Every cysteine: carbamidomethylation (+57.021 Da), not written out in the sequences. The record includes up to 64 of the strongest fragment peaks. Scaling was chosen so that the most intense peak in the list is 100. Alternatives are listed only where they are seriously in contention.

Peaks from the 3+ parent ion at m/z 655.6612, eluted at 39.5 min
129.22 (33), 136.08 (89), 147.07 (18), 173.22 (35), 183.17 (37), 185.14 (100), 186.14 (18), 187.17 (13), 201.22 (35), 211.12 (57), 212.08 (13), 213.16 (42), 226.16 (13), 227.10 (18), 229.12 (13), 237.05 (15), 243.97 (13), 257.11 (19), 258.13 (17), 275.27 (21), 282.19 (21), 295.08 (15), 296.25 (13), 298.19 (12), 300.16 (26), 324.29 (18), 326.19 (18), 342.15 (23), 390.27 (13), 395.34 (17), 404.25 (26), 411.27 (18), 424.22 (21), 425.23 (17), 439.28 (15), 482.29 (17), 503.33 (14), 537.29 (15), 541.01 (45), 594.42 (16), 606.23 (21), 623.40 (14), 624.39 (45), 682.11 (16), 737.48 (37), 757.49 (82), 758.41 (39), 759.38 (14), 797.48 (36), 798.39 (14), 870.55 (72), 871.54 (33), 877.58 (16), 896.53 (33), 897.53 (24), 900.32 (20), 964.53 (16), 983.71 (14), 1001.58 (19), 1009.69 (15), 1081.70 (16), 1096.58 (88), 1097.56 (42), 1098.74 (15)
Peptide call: LSKPEDYMTYISIYNK
P(correct): 0.99
Modified residues: none; Intensity explained: 23%; Cleavages seen: 7 of 15; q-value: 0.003; Protein match: Flagellar hook protein FlgE (flgE, P57422); Position in protein: 178-193; Precursor neutral mass: 1963.962 Da; Stretches of unproven order: L1-S2, K3-M8, T9-Y10, Y14-N15
Annotation: {"Imm-Y": 136.08, "y5+": 624.39, "y6+": 737.48, "b2-H2O+": 183.17, "a2+": 173.22, "b2+": 201.22, "y1-H2O+": 129.22, "y3+": 424.22, "y8+": 1001.58, "y1+": 147.07, "b8+": 964.53, "y4+": 537.29}

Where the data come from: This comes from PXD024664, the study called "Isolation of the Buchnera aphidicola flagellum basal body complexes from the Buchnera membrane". Taxon: Buchnera aphidicola str. APS (Acyrthosiphon pisum). Sample conditions: strain: APS (symbiont of Acyrthosiphon pisum); material: Buchnera cells isolated from pea aphids; host: Acyrthosiphon pisum line LSR1, 4th instar. Enzyme: trypsin. The instrument was Orbitrap Fusion. MS2 resolution: low (0.5 m/z tolerance).